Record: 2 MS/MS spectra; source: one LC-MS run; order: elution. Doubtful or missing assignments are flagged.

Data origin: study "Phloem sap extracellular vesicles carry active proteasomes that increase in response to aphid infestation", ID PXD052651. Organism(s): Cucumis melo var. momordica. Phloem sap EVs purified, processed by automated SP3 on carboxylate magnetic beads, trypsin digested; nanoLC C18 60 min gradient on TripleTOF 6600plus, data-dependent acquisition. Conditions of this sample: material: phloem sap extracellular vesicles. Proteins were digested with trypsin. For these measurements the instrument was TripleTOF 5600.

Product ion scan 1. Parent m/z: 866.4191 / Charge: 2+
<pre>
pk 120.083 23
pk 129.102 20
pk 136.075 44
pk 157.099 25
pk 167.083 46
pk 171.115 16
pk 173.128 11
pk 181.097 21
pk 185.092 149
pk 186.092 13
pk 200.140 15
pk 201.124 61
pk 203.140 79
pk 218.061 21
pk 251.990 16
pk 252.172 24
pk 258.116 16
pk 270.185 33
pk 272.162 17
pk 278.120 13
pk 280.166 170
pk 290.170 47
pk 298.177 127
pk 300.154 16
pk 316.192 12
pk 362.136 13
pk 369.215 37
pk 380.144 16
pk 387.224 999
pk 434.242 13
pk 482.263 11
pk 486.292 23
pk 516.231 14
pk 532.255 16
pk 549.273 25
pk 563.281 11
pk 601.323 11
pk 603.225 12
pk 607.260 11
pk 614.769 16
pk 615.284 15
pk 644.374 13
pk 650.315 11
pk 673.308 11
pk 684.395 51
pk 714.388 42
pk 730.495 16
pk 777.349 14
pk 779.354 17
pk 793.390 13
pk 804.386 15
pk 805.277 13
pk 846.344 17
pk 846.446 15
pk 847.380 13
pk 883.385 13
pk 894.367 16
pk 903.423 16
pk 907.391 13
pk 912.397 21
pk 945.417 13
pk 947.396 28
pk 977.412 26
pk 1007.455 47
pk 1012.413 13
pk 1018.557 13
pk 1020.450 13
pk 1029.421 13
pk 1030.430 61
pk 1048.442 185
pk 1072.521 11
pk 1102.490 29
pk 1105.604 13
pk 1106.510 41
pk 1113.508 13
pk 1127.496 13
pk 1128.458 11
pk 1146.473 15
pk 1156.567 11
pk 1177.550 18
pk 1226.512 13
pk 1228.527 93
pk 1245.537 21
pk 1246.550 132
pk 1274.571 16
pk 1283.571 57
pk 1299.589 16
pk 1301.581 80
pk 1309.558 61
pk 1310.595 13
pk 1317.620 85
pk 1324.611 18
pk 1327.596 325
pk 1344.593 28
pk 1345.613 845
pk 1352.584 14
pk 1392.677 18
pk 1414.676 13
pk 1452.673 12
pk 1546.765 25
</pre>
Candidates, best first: unassigned

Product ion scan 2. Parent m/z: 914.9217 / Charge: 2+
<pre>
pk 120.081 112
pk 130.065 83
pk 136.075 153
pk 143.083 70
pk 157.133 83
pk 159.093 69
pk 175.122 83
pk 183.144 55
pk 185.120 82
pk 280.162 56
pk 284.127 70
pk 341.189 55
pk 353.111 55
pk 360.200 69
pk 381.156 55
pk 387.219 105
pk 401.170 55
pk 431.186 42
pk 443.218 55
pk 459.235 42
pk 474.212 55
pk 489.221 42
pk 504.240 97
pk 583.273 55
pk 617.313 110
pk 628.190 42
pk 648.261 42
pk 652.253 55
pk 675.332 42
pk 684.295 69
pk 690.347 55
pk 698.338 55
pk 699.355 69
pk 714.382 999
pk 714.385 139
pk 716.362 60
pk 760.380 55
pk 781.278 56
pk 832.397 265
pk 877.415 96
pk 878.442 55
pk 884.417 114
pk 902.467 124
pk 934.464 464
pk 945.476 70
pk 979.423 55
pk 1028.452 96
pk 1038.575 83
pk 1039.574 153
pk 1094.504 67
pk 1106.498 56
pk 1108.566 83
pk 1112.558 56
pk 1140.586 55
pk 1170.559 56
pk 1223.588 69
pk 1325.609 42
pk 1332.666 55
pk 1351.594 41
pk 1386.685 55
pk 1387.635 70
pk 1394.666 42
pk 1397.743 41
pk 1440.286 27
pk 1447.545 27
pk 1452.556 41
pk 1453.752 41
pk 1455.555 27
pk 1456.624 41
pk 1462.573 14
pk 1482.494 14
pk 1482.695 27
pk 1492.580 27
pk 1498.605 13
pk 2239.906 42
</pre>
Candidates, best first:
1) AIEEYDYLPYFYSR (favoured, 80%)
2) anything else (outside chance, 20%)
Annotation:
* 120.081 = F immonium
* 136.075 = Y immonium
* 157.133 = a(2)
* 175.122 = y(1)
* 443.218 = b(4)
* 832.397 = y(6)
* 945.476 = y(7)
* 979.423 = b(8)-18
* 1094.504 = b(9)
* 1108.566 = y(8)
* 1223.588 = y(9)